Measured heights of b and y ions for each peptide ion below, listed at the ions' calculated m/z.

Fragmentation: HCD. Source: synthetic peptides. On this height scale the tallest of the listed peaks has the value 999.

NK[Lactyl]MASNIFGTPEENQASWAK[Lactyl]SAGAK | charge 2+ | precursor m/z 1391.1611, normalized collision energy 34
147.113:57 (y1)|275.171:142 (y3)|315.166:999 (b2)|346.208:115 (y4)|433.241:337 (y5)
446.207:411 (b3)|517.244:315 (b4)|604.276:76 (b5)|633.357:225 (y6)|704.394:271 (y7)
718.319:178 (b6)|831.403:323 (b7)|890.473:234 (y8)|977.505:210 (y9)|1048.542:153 (y10)
1645.782:371 (y15)|1746.829:83 (y16)|1803.851:100 (y17)|1804.817:78 (b16)

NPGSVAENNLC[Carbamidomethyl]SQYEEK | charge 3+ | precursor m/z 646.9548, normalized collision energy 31
147.113:677 (y1)|203.103:104 (y3 2+)|212.103:221 (b2)|269.124:42 (b3)|276.155:323 (y2)
356.156:134 (b4)|392.180:42 (y6 2+)|405.198:164 (y3)|455.225:212 (b5)|472.195:148 (y7 2+)
526.262:505 (b6)|568.261:445 (y4)|655.305:294 (b7)|696.320:291 (y5)|707.301:104 (y11 2+)
769.348:296 (b8)|783.352:610 (y6)|883.390:205 (b9)|943.383:999 (y7)|996.474:24 (b10)
1056.467:217 (y8)|1170.510:20 (y9)|1413.595:56 (y11)

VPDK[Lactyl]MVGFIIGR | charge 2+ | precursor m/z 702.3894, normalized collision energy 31
175.119:88 (y1)|197.128:133 (b2)|232.140:191 (y2)|312.155:110 (b3)|345.224:177 (y3)
458.309:148 (y4)|512.271:146 (b4)|546.815:43 (y9 2+)|604.329:13 (y10 2+)|605.377:116 (y5)
643.312:257 (b5)|652.855:999 (y11 2+)|662.398:736 (y6)|742.380:42 (b6)|761.467:718 (y7)
799.402:20 (b7)|892.507:704 (y8)|946.470:31 (b8)|1059.554:16 (b9)|1092.623:217 (y9)
1172.638:11 (b10)|1207.650:403 (y10)|1304.703:94 (y11)

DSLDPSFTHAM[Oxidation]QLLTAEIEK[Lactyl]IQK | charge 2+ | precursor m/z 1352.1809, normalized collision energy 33
147.113:999 (y1)|275.171:628 (y2)|388.255:666 (y3)|431.177:430 (b4)|588.372:710 (y4)
717.414:559 (y5)|830.498:424 (y6)|959.541:275 (y7)|971.519:205 (y16 2+)|1000.437:383 (b9)
1058.499:253 (b19 2+)|1131.626:329 (y9)|1137.096:552 (y19 2+)|1244.710:246 (y10)|1572.736:234 (b14)

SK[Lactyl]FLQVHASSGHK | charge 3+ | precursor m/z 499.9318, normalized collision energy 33
147.113:531 (y1)|284.172:113 (y2)|288.155:907 (b2)|341.193:95 (y3)|362.180:284 (y7 2+)
411.714:127 (y8 2+)|428.225:138 (y4)|435.224:333 (b3)|475.744:192 (y9 2+)|515.257:437 (y5)
532.286:567 (y10 2+)|586.294:740 (y6)|605.820:999 (y11 2+)|723.353:937 (y7)|822.422:490 (y8)
950.480:410 (y9)

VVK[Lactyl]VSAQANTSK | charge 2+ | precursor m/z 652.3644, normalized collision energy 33
147.113:139 (y1)|199.144:118 (b2)|234.145:59 (y2)|335.193:55 (y3)|399.260:636 (b3)
449.235:112 (y4)|520.273:188 (y5)|553.296:66 (y10 2+)|648.331:82 (y6)|719.368:186 (y7)
806.400:999 (y8)|905.469:836 (y9)|1105.585:432 (y10)

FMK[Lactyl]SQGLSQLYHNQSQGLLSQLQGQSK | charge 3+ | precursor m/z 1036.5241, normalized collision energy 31
147.113:111 (y1)|234.145:151 (y2)|279.116:223 (b2)|362.203:101 (y3)|419.225:565 (y4)
438.233:18 (y8 2+)|479.232:999 (b3)|547.283:258 (y5)|566.264:269 (b4)|660.367:239 (y6)
687.373:19 (y13 2+)|694.323:96 (b5)|751.344:64 (b6)|788.426:138 (y7)|808.424:15 (y15 2+)
864.428:76 (b7)|875.458:628 (y8)|876.953:63 (y16 2+)|911.433:84 (b15 2+)|951.460:43 (b8)
958.485:232 (y17 2+)|988.542:450 (y9)|1003.973:33 (b17 2+)|1015.027:135 (y18 2+)|1060.515:81 (b18 2+)
1101.626:68 (y10)|1117.057:23 (b19 2+)|1122.572:252 (y20 2+)|1158.648:190 (y11)|1207.625:311 (y22 2+)
1224.602:108 (b21 2+)|1271.654:30 (y23 2+)|1286.706:87 (y12)|1315.170:196 (y24 2+)|1355.666:7 (b11)
1373.738:63 (y13)|1415.228:5 (y25 2+)|1501.797:9 (y14)|1606.768:12 (b13)|1615.840:73 (y15)

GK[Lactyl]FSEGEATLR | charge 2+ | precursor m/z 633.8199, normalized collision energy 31
175.119:160 (y1)|258.145:999 (b2)|288.203:60 (y2)|311.148:1 (b5 2+)|389.251:70 (y3)
405.213:235 (b3)|431.717:3 (y8 2+)|460.288:153 (y4)|490.222:2 (b9 2+)|492.245:18 (b4)
505.251:11 (y9 2+)|589.330:69 (y5)|605.309:23 (y10 2+)|621.288:6 (b5)|646.352:436 (y6)
775.394:242 (y7)|862.427:739 (y8)|979.437:1 (b9)|1009.495:972 (y9)

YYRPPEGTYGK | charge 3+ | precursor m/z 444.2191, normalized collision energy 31
147.113:914 (y1)|204.134:291 (y2)|234.626:39 (y4 2+)|242.121:54 (b3 2+)|290.648:79 (b4 2+)
327.134:23 (b2)|367.198:150 (y3)|403.695:10 (b6 2+)|424.711:52 (y8 2+)|468.245:30 (y4)
483.235:112 (b3)|502.762:536 (y9 2+)|525.267:149 (y5)|580.288:15 (b4)|584.293:999 (y10 2+)
592.772:5 (b10 2+)|654.309:23 (y6)|677.341:6 (b5)|751.362:17 (y7)|806.383:9 (b6)
848.415:138 (y8)|964.452:51 (b8)

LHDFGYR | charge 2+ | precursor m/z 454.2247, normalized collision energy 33
175.119:293 (y1)|251.150:425 (b2)|338.182:32 (y2)|366.177:62 (b3)|395.204:96 (y3)
397.683:739 (y6 2+)|542.272:667 (y4)|657.299:999 (y5)|794.358:82 (y6)

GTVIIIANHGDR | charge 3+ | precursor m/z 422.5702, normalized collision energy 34
159.076:227 (b2)|175.119:900 (y1)|242.617:131 (y4 2+)|258.145:219 (b3)|290.146:65 (y2)
299.638:117 (y5 2+)|335.157:205 (y6 2+)|347.167:216 (y3)|371.229:54 (b4)|391.699:309 (y7 2+)
448.241:148 (y8 2+)|484.226:196 (y4)|598.269:307 (y5)|669.306:999 (y6)|782.390:791 (y7)
895.474:231 (y8)

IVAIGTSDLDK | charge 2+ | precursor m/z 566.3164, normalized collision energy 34
147.113:94 (y1)|213.160:668 (b2)|262.140:110 (y2)|284.197:363 (b3)|375.224:128 (y3)
490.251:66 (y4)|577.283:117 (y5)|678.330:85 (y6)|735.352:757 (y7)|848.436:286 (y8)
919.473:999 (y9)|1018.542:149 (y10)

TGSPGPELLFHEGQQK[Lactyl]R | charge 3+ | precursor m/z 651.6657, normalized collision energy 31
159.076:999 (b2)|175.119:794 (y1)|246.108:172 (b3)|343.161:25 (b4)|375.235:113 (y2)
400.183:94 (b5)|409.212:100 (y6 2+)|477.741:291 (y7 2+)|503.294:62 (y3)|551.275:71 (y8 2+)
607.817:128 (y9 2+)|631.352:120 (y4)|633.312:366 (b12 2+)|664.359:28 (y10 2+)|688.374:214 (y5)
728.881:261 (y11 2+)|777.407:453 (y12 2+)|805.918:437 (y13 2+)|817.416:330 (y6)|854.444:424 (y14 2+)
897.960:147 (y15 2+)|926.471:198 (y16 2+)|954.475:272 (y7)|999.515:46 (b10)|1101.544:259 (y8)
1214.628:130 (y9)|1322.638:176 (b13)